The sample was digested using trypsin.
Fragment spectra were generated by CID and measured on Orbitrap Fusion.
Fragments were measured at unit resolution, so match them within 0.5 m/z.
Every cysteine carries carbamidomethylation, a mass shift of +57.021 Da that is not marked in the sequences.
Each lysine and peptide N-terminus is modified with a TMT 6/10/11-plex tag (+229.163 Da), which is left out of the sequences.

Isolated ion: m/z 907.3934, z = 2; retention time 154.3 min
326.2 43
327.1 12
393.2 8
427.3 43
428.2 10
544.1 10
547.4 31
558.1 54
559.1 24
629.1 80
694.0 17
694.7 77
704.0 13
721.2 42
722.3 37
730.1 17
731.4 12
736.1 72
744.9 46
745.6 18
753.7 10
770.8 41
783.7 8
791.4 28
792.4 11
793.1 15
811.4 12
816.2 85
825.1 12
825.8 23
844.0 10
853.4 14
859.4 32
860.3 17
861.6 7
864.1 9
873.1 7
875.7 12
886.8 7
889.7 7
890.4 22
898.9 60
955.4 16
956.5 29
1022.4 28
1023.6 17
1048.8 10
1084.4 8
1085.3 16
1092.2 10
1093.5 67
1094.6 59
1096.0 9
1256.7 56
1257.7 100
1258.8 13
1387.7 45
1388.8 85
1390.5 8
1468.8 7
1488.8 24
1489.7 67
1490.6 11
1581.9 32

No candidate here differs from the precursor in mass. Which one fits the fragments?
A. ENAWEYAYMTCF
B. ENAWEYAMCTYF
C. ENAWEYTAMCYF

The answer is A. Count of matched b and y ions: 15 for A, 9 for B and 7 for C.

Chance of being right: 99%
Explained peaks:
| m/z | ion |
|---|---|
| 326.2 | y2 |
| 427.3 | y3 |
| 428.2 | y3 iso1 |
| 544.1 | b3 |
| 558.1 | y4 |
| 559.1 | y4 iso1 |
| 721.2 | y5 |
| 730.1 | b4 |
| 859.4 | b5 |
| 860.3 | b5 iso1 |
| 955.4 | y7 |
| 1022.4 | b6 |
| 1023.6 | b6 iso1 |
| 1084.4 | y8 |
| 1093.5 | b7 |
| 1256.7 | b8 |
| 1387.7 | b9 |
| 1488.8 | b10 |